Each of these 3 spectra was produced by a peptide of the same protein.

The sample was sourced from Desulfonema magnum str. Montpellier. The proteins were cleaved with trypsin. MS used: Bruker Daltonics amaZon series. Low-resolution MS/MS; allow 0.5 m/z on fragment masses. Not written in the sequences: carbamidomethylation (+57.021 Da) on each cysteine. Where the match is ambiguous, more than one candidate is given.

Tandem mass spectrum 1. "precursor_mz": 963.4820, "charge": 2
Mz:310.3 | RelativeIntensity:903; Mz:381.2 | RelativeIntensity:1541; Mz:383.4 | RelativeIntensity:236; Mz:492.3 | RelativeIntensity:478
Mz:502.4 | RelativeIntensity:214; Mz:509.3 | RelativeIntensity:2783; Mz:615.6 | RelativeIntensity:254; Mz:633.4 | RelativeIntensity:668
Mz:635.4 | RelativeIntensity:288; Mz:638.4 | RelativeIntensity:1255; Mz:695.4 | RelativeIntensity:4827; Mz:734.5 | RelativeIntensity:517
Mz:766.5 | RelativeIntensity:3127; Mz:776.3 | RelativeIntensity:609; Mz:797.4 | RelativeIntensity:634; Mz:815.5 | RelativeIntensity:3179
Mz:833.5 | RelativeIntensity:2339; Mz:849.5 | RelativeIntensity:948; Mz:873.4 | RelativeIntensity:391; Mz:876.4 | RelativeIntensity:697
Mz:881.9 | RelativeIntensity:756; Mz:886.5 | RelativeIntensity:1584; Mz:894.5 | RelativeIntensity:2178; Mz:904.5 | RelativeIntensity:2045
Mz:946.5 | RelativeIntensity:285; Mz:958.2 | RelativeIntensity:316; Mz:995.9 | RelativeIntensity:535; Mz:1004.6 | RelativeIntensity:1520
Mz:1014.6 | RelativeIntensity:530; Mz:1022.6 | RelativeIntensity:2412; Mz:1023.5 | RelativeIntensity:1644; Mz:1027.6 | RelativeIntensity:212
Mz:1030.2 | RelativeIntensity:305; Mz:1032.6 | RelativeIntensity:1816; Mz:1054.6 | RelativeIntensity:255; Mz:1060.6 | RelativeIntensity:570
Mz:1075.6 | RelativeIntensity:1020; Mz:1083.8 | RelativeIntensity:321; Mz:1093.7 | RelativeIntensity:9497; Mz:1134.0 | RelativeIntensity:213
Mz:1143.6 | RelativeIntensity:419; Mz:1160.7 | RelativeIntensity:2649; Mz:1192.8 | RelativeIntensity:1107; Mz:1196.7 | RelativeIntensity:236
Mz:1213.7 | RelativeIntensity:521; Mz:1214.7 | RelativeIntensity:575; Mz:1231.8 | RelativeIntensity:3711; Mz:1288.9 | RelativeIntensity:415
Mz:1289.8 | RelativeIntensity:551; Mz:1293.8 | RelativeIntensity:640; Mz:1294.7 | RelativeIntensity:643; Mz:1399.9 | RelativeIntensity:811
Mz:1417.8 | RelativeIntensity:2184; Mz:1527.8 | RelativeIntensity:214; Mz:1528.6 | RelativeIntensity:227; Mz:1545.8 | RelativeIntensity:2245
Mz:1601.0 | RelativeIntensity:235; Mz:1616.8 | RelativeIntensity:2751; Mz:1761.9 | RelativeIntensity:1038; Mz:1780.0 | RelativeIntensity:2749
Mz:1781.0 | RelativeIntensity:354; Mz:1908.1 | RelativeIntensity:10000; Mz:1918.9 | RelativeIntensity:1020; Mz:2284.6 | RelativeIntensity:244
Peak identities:
- 310.3: y2+ +YK
- 381.2: y3+ +A
- 509.3: y4+ +Q
- 638.4: y5+ +E
- 695.4: y6+ +G
- 766.5: y7+ +A
- 894.5: y8+ +Q
- 1022.6: y9+ +Q
- 1093.7: y10+ +A
- 1192.8: y11+ +V
- 1293.8: y12+ +T
- 849.5: y16++
- 633.4: b6+
- 734.5: b7+ +T
- 833.5: b8+ +V
- 904.5: b9+ +A
- 1032.6: b10+ +Q
- 1160.7: b11+ +Q
- 1231.8: b12+ +A
- 1288.9: b13+ +G
- 1417.8: b14+ +E
- 1545.8: b15+ +Q
- 1616.8: b16+ +A
- 1780.0: b17+ +Y
- 1075.6: y10-H2O+
- 502.4: b5-H2O+
- 615.6: b6-H2O+
- 815.5: b8-H2O+
- 886.5: b9-H2O+
- 1014.6: b10-H2O+
- 1143.6: b11-NH3+
- 1213.7: b12-H2O+
- 1214.7: b12-NH3+
- 1399.9: b14-H2O+
- 1527.8: b15-H2O+
- 1761.9: b17-H2O+
- 1004.6: y9-H2O+ or a10+
- 1023.5: y9+ iso1
- 1294.7: y12+ iso1
- 1528.6: b15-H2O+ iso1
- 1781.0: b17+ iso1
Putative IDs: {"DLFSGLTVAQQAGEQAYK": "99%"}

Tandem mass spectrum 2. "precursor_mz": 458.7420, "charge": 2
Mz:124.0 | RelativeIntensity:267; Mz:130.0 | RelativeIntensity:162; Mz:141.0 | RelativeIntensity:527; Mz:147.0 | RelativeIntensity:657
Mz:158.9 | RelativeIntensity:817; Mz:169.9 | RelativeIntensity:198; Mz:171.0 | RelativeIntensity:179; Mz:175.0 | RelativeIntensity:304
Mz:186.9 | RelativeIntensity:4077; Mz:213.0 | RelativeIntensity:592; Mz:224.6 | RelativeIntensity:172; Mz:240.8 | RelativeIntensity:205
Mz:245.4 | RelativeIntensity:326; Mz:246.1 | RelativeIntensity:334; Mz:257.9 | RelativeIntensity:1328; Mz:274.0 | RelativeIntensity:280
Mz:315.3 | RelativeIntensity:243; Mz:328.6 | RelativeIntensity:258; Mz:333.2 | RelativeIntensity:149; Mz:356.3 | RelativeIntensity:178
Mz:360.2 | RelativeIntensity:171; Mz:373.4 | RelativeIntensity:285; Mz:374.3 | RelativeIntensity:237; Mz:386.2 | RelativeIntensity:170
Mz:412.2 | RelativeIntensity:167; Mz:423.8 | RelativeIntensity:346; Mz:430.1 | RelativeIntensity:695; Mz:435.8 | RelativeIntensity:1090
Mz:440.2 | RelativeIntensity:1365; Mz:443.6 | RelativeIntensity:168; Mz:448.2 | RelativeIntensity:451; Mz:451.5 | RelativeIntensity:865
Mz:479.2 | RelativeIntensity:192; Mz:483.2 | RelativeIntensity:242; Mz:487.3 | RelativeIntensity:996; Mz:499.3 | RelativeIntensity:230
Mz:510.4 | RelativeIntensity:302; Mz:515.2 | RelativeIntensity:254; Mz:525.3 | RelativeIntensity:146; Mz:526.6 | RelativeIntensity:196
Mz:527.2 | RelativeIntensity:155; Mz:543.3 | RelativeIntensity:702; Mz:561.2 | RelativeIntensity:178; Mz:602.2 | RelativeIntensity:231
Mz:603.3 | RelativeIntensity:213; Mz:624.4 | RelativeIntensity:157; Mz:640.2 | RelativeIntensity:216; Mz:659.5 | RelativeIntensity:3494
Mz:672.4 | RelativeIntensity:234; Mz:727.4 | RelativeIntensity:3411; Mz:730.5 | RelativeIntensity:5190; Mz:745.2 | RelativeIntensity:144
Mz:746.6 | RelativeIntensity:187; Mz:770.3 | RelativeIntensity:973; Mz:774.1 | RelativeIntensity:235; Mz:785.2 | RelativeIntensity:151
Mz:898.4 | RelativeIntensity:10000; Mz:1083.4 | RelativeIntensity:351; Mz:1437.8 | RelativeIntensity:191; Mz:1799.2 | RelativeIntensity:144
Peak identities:
- 147.0: y1+ +K
- 246.1: y2+ +V
- 487.3: y4+ +IQ
- 602.2: y5+ +D
- 659.5: y6+ +G
- 730.5: y7+ +A
- 186.9: b2+ +GE
- 257.9: b3+ +A
- 315.3: b4+ +G
- 430.1: b5+ +D
- 543.3: b6+ +I
- 770.3: b8+ +QV
- 412.2: b5-H2O+
- 525.3: b6-H2O+
- 158.9: a2+
- 515.2: a6+
Putative IDs: {"GEAGDIQVK": "99%"}

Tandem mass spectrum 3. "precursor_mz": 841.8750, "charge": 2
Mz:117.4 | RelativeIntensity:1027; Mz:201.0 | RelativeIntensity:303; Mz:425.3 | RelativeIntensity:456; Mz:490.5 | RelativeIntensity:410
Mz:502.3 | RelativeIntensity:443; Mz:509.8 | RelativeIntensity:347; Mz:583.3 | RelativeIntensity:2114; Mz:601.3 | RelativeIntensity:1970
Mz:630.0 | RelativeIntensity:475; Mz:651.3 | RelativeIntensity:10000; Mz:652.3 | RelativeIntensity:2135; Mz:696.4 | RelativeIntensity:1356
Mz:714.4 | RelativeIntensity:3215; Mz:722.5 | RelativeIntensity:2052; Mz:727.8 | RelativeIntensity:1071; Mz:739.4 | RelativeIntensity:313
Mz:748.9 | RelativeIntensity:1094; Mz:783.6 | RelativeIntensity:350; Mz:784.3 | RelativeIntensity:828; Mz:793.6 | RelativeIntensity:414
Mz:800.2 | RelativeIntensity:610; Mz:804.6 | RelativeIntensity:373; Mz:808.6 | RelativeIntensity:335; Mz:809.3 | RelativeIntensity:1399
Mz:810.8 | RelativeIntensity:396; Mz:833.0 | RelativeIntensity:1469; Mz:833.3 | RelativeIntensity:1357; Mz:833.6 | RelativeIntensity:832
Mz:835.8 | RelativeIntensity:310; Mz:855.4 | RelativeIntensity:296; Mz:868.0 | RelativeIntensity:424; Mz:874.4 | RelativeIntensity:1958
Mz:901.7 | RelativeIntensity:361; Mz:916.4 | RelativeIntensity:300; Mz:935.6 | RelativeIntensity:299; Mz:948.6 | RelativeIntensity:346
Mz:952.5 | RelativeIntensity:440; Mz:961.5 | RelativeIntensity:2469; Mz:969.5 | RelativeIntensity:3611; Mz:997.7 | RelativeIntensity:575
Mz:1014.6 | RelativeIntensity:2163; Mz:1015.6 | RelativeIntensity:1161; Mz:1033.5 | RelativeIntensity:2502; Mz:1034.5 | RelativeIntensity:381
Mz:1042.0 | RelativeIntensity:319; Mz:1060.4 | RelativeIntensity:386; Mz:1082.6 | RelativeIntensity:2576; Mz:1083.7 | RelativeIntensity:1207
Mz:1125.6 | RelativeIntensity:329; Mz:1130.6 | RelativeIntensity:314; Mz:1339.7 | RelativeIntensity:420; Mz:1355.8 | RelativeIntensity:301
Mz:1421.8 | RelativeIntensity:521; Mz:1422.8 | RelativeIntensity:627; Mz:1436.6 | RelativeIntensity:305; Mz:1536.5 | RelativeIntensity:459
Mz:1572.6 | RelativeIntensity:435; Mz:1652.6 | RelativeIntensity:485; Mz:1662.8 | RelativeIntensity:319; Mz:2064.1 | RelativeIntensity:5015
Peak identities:
- 425.3: y3+ +YDK
- 651.3: y5+ +PE
- 722.5: y6+ +A
- 809.3: y7+ +S
- 969.5: y8+ +C
- 1082.6: y9+ +I
- 1339.7: y12+ +ASV
- 727.8: y13++ +D
- 784.3: y14++ +I
- 502.3: b5+
- 601.3: b6+ +V
- 714.4: b7+ +I
- 874.4: b8+ +C
- 961.5: b9+ +S
- 1421.8: b13+
- 1536.5: b14+ +D
- 952.5: y8-NH3+
- 1436.6: y13-H2O+
- 583.3: b6-H2O+
- 696.4: b7-H2O+
- 1014.6: b10-H2O+
- 833.0: precursor-H2O++
- 652.3: y5+ iso1
- 1015.6: b10-H2O+ iso1
- 1083.7: y9+ iso1
Putative IDs: {"DIDASVICSAPEYDK": "99%"}

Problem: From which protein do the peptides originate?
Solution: propanoyl-CoA C-acyltransferase (dnm_055560, A0A975BR19).

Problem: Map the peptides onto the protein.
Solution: DIDASVICSAPEYDK (43-57), DLFSGLTVAQQAGEQAYK (255-272), GEAGDIQVK (356-364).

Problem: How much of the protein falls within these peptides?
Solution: 42/388 residues (11%).